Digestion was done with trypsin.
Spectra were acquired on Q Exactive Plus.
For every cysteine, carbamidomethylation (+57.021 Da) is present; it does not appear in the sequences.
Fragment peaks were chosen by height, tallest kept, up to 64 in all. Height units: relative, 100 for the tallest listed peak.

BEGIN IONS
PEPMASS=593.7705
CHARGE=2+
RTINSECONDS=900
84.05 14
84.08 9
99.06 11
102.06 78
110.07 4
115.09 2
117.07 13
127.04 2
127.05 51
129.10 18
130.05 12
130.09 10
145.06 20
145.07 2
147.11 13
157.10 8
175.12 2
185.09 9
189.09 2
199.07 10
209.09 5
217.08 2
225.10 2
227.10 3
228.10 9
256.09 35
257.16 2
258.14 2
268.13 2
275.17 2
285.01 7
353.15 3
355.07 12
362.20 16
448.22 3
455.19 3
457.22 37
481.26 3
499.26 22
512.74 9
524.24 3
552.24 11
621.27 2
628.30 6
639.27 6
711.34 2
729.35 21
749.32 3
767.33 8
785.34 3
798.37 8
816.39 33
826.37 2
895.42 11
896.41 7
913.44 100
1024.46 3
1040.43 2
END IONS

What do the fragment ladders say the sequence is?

From precursor m/z 593.7705 and charge 2+, the neutral mass comes to 1185.526 Da.

y fragments, read from the C-terminus, starting with one water and one proton (19.018):
y1 147.11: +128.09 = K
y2 275.17: +128.06 = Q
y3 362.20: +87.03 = S
y4 499.26: +137.06 = H
y5 628.30: +129.04 = E
y6 729.35: +101.05 = T
y7 816.39: +87.04 = S
y8 913.44: +97.05 = P
Difference between MH+ and the last y ion: 273.09 = possibly S + W

Beginning at a proton (1.007), read the b ions from the N-terminus:
b2 145.06: +144.05 = possibly G + S
b ion 1040.43: +895.37 = an open gap
From: last b ion; to: whole peptide (MH+ - H2O); difference: 128.09 = K

Given the precursor mass, the b ion at 145.06 and the y ion at 913.44 break bonds that are 129.04 apart: E

Sequence with mass gaps: <gap 144.05>EPSTEHSQK.

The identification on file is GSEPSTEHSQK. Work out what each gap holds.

GS accounts for the 144.05 gap (calc. 144.053).
Peptide mass: 1185.526 Da (calculated).

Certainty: very high, 99%
Assignments:
y1 147.11
y2 275.17
y3 362.20
y4 499.26
y5 628.30
y6 729.35
y7 816.39
y8 913.44
y8^2 457.22
b2 145.06
b10 1040.43
y1-H2O 129.10
y1-NH3 130.09
y2-H2O 257.16
y2-NH3 258.14
y4-H2O 481.26
y6-H2O 711.34
y7-H2O 798.37
y8-H2O 895.42
y8-NH3 896.41
y8-H2O^2 448.22
y9-H2O^2 512.74
b2-H2O 127.05
b3-H2O 256.09
b4-H2O 353.15
a2 117.07
PS-CO internal 157.10
PS internal 185.09
ST internal 189.09
SE-H2O internal 199.07
EP-H2O internal 209.09
SE internal 217.08
HS internal 225.10
EP internal 227.10
PSTEH internal 552.24
PSTEHS internal 639.27
immonium E-H2O 84.05
immonium K-NH3 84.08
immonium E 102.06
immonium H 110.07